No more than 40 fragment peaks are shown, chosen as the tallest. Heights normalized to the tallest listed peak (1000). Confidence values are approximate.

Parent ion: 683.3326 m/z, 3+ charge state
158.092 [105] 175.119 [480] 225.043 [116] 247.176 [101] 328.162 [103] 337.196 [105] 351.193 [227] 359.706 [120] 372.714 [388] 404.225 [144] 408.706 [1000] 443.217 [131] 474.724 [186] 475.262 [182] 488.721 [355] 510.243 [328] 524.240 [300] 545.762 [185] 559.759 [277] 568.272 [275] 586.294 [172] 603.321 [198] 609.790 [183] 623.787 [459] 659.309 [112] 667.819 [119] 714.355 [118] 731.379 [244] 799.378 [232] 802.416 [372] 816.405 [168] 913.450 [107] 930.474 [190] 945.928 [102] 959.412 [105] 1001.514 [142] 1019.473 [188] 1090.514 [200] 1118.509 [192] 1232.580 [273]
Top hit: [TMT6plex]-ERGEDC[Carbamidomethyl]AAQAQQATQR
Probability: 0.99
Close rivals: -
PTMs: a TMT 6/10/11-plex tag on the N-terminus and carbamidomethylation on C6 | Monoisotopic mass: 2046.9704 Da | Bond coverage: 11 of 15 | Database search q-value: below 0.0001 | Organism: Mus musculus | Observed mass: 2046.976 Da | Order not fixed by the main ion series: E1-E4, T14-Q15
Matched peaks:
- y1-NH3, 158.09
- y1, 175.12
- internal-QAQ, 328.16
- b4++, 351.19
- y3, 404.23
- b5++, 408.71
- y4, 475.26
- b6++, 488.72
- b7++, 524.24
- b8++, 559.76
- y5-NH3, 586.29
- y5, 603.32
- b9++, 623.79
- b10++, 659.31
- y6-NH3, 714.36
- y6, 731.38
- b5-NH3, 799.38
- y7, 802.42
- b5, 816.41
- y8-NH3, 913.45
- y8, 930.47
- b6-NH3, 959.41
- y9, 1001.51
- a8, 1090.51
- b8, 1118.51
- y11, 1232.58

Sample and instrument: Origin (species): Mus musculus. Conditions of this sample: material: spinal cord, Triton X-100 insoluble fraction; extract: 0.5% Triton X-100 insoluble fraction. Peptides were generated by digestion with trypsin. Measurements were performed with Orbitrap Fusion Lumos as the instrument.